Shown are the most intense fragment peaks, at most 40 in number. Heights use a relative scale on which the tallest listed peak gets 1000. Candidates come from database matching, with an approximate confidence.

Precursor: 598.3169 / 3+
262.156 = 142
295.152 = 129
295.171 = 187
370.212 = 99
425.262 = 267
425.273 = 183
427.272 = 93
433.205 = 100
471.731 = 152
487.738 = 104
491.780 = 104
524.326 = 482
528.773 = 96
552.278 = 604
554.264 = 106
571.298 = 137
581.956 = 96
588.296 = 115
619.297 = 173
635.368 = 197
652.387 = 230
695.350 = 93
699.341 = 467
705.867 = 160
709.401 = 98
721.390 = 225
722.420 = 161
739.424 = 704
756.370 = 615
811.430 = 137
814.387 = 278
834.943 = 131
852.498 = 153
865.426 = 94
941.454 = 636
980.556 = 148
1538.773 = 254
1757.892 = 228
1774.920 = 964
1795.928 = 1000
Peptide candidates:
#1 QALE(-18.01)QFNQLSQVLHR (prob. 0.75)
Measured neutral mass: 1791.929 Da
Identified fragments: y6 = 739.424, b8 = 941.454, b5 = 552.278, y4 = 524.326, b6 = 699.341, y3 = 425.262, y5 = 652.387, y5-NH3 = 635.368, b3-H2O = 295.171, y7 = 852.498, y8 = 980.556, y2-NH3 = 295.152, y6++ = 370.212

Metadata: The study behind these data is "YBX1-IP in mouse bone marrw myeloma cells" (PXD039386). Organism(s): Mus musculus. The sample: material: bone marrow myeloma cells; treatment: immunoprecipitation with anti-YBX1 antibody; extract: YBX1 immunoprecipitate, in-gel trypsin digest. The proteins had been digested by trypsin. Instrument: Q Exactive HF (fragmentation by CID).